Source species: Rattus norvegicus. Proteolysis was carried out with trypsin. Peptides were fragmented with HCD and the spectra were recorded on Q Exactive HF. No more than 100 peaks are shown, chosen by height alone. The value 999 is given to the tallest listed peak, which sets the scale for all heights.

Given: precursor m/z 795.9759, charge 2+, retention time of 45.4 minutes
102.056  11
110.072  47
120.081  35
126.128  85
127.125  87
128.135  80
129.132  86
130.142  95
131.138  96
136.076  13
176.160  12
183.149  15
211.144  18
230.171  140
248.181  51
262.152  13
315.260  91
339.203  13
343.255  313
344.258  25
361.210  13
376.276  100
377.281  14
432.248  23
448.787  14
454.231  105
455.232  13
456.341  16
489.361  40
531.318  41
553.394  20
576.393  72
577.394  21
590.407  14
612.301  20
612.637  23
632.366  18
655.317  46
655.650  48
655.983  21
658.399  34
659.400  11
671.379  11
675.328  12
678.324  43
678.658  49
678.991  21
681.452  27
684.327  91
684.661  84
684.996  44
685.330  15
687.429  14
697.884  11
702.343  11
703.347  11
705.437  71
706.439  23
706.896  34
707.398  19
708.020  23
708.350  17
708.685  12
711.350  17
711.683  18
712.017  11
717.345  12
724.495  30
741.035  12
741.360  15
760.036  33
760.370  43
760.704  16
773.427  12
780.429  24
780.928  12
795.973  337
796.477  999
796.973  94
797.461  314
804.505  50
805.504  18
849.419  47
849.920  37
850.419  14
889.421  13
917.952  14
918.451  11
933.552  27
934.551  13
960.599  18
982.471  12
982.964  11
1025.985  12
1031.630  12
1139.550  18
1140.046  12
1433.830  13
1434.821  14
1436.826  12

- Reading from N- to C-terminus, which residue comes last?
  Lysine (K)

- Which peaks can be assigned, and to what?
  [(376.276, "y1 +K(+229.16)"), (489.361, "y2 +I"), (590.407, "y3 +T"), (933.552, "y6 +DEV"), (343.255, "b1 +(+229.16)-L"), (456.341, "b2 +L"), (658.399, "b4 +SN(+0.98)"), (773.427, "b5 +D"), (315.260, "a1"), (795.973, "precursor(2+)"), (102.056, "immonium E"), (230.171, "whole tag"), (126.128, "reporter"), (127.125, "reporter"), (128.135, "reporter"), (129.132, "reporter"), (130.142, "reporter"), (131.138, "reporter"), (344.258, "b1 13C"), (377.281, "y1 13C"), (659.400, "b4 13C"), (934.551, "y6 13C")]

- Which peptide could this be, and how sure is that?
  (+229.16)-LLSN(+0.98)DEVTIK(+229.16) (99%)

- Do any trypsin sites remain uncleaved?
  No.

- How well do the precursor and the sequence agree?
  With a calculated m/z of 795.9714, the error comes to +5.7 ppm.

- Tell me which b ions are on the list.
  b1, b2, b4 and b5.